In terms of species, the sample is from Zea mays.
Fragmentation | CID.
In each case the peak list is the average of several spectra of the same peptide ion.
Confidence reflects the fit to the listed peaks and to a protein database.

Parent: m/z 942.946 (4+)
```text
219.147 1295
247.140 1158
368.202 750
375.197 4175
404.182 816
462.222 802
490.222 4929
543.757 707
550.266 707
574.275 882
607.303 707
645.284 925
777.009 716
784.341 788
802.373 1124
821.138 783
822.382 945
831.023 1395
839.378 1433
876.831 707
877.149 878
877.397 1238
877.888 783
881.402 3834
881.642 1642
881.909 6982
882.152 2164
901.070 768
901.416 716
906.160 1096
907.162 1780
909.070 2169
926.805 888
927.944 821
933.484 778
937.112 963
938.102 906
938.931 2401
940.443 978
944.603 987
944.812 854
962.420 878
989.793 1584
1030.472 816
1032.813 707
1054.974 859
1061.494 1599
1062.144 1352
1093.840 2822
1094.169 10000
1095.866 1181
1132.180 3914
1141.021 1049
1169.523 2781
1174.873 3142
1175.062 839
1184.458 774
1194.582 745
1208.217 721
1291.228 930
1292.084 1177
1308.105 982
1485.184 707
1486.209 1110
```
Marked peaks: y24 3+ at 989.793; y26 3+ at 1061.494; y27 3+ at 1093.840; y28 3+ at 1132.180; y29 3+ at 1174.873; y30 4+ at 906.160; b2 at 247.140; b3 at 375.197; b4 at 490.222; b7 at 802.373; b30 3+ at 1208.217; b7-H2O at 784.341; b8-H2O at 881.402; a2 at 219.147; y27 3+ iso1 at 1094.169
Proposed peptides: {"FVQDPSQPGILYNHDNEFLHYQDDWYIISSK": "60%"}